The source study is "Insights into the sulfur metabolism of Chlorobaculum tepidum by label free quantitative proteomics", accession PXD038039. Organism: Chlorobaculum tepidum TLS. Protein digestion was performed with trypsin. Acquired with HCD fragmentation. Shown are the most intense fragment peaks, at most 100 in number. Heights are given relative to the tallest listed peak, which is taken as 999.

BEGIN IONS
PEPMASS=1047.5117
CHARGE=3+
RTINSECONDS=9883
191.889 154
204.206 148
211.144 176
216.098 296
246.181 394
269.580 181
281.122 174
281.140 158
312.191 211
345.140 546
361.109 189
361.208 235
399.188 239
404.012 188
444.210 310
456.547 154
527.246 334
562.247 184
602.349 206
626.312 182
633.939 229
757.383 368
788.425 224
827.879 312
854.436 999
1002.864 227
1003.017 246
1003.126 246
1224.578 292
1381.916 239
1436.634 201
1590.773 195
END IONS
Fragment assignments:
216.10: b2
246.18: y2
312.19: internal-PIT
345.14: b3
361.21: y3
444.21: b4
602.35: y6
626.31: b6-H2O
788.43: y7
827.88: y15++
1224.58: y11
Candidate peptides: {"TNEVISIYPITPASPM(ox)GEYSDAWAAVDVK": "90%"}
Precursor error: +2.3 ppm
Intensity explained: 38%
Cleavages seen: 9 of 28
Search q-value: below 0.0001
Protein: Pyruvate flavodoxin/ferrodoxin oxidoreductase (nifJ, Q8KC02)
Organism: Chlorobaculum tepidum